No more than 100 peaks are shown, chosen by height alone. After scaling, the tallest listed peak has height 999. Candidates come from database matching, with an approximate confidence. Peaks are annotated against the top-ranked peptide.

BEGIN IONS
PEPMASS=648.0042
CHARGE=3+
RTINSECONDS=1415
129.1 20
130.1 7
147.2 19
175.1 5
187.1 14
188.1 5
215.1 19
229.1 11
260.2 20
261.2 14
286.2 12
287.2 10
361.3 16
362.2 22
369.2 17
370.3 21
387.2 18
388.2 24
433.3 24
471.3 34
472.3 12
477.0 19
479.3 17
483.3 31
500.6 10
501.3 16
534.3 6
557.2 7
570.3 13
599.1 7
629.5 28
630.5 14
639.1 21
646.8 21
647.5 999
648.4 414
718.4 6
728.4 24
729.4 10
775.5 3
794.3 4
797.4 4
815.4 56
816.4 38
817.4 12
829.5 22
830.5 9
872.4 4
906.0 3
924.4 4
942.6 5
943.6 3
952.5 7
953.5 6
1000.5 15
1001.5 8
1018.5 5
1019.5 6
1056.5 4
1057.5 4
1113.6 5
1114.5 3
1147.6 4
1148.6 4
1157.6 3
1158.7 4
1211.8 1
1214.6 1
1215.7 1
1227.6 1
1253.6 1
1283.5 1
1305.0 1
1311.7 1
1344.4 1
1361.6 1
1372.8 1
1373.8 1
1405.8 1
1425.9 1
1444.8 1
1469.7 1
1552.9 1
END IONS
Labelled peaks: y(1) at 175.1, y(4) at 471.3, y(5) at 570.3, y(7) at 728.4, y(8) at 829.5, y(9) at 942.6, y(11) at 1157.6, b(2) at 187.1, b(8) at 872.4, b(9) at 1000.5, b(9)++ at 500.6, b(10) at 1113.6, b(10)++ at 557.2, b(11) at 1214.6, b(13) at 1372.8, y(9)-H2O at 924.4, b(11)-H2O++ at 599.1, y(7) iso1 at 729.4, y(8) iso1 at 830.5, y(9) iso1 at 943.6, b(9) iso1 at 1001.5, b(10) iso1 at 1114.5, b(13) iso1 at 1373.8
Suggested sequence: VSREESPSQLTSAVPAQR
Certainty: 99%
Other contenders: none
Molecular formula: C80H136N26O30; Matched intensity: 9%; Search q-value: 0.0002; From protein: Pleckstrin homology domain containing, family G (with RhoGef domain) member 1 (Plekhg1, A0A5F8MPP0); Protein's organism: Mus musculus; Order not shown by the fragments: V1-S2, R3-P7, S12-A13, P15-Q17

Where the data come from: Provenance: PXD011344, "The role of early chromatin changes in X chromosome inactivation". The biological material was derived from Mus musculus. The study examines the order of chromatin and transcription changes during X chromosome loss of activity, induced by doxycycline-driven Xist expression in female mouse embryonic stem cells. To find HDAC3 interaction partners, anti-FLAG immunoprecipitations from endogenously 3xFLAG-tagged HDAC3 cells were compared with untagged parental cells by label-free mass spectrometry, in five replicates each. Sample conditions: strain: TX1072 female embryonic stem cell line or derived clone; material: embryonic stem cell nuclear extract; extract: anti-FLAG immunoprecipitation, on-bead digest. Digestion was done with trypsin. Measured on Orbitrap Fusion (HCD). Fragment m/z values are accurate only to about 0.5.